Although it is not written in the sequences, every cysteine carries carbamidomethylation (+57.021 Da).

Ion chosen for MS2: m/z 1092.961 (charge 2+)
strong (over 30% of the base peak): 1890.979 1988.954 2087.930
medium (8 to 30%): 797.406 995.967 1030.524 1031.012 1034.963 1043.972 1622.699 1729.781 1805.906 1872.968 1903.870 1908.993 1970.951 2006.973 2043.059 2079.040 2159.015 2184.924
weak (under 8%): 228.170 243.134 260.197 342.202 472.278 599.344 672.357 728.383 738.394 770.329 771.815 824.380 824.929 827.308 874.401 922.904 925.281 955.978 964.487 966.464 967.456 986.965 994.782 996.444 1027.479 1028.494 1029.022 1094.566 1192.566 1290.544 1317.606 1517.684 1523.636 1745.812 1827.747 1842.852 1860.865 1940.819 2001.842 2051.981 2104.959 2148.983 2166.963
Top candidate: IEVKEES(+79.97)PQS(+79.97)KAET(+79.97)ELK (almost certain)
Mods: phosphorylation on S7, phosphorylation on S10 and phosphorylation on T14
Formula: C83H144N21O41P3
Theoretical neutral mass: 2183.9041 Da
From protein: Protein 4.1 (EPB41, P11171)
Protein positions: 182-198
Peak labels: {"260.20": "y2", "770.33": "y6", "1290.54": "y10", "243.13": "b2", "342.20": "b3", "599.34": "b5", "728.38": "b6", "472.28": "y4-H3PO4", "672.36": "y6-H3PO4", "967.46": "y8-H3PO4", "1192.57": "y10-H3PO4", "922.90": "y15-H3PO4++", "797.41": "b7-H3PO4", "1317.61": "b11-H3PO4", "1517.68": "b13-H3PO4", "1827.75": "b15-H3PO4", "1940.82": "b16-H3PO4", "1043.97": "precursor-H3PO4++", "2184.92": "precursor"}

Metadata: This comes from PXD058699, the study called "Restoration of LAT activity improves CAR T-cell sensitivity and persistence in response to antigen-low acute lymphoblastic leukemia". The sample was sourced from Homo sapiens. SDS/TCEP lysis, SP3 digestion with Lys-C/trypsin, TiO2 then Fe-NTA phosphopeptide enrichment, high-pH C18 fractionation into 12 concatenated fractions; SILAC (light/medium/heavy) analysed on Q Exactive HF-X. Cleavage enzyme: trypsin. Mass spectrometer used: Q Exactive HF-X. The peak lists were processed by MaxQuant, which moves fragments of known charge to their 1+ m/z.